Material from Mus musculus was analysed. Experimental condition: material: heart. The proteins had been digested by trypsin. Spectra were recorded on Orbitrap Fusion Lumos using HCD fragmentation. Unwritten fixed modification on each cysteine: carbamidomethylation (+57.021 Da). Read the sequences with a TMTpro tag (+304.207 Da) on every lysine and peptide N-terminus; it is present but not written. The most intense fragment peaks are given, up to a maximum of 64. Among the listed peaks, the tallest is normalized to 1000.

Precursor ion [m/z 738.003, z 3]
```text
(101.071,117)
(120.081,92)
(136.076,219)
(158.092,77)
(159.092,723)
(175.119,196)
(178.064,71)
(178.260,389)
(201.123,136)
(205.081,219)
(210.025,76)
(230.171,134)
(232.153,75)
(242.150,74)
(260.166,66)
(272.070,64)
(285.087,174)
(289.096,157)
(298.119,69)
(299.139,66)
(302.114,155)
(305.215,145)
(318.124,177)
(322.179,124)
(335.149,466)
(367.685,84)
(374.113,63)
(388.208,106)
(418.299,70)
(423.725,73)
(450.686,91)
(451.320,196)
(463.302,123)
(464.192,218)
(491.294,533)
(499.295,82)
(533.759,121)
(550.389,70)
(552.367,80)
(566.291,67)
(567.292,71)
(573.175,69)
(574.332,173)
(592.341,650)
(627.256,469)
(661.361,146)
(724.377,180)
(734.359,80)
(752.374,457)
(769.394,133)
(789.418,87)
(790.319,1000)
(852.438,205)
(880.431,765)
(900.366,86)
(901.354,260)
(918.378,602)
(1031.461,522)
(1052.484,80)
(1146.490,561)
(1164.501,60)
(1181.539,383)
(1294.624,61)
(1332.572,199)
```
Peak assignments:
- 175.119: y1
- 335.149: y2
- 464.192: y3
- 627.256: y4
- 790.319: y5
- 918.378: y6
- 1031.461: y7
- 1146.490: y8
- 1332.572: y9
- 491.294: b1
- 592.341: b2
- 752.374: b3
- 880.431: b4
- 1181.539: b6
- 1294.624: b7
- 158.092: y1-17
- 318.124: y2-17
- 900.366: y6-18
- 901.354: y6-17
- 450.686: y6-18(2+)
- 574.332: b2-18
- 734.359: b3-18
- 1164.501: b6-17
- 463.302: a1
- 724.377: a3
- 852.438: a4
- 242.150: internal-LQ
- 289.096: internal-CQ
- 302.114: internal-WD
- 101.071: immonium Q
- 136.076: immonium Y
- 159.092: immonium W
- 305.215: whole tag
Ranked matches:
1) WTCQWDLQYYECR - high, 99%
Modified residues: only the fixed ones; Calculated monoisotopic mass: 2210.9838 Da; Matched intensity: 75%; Observed mass: 2210.987 Da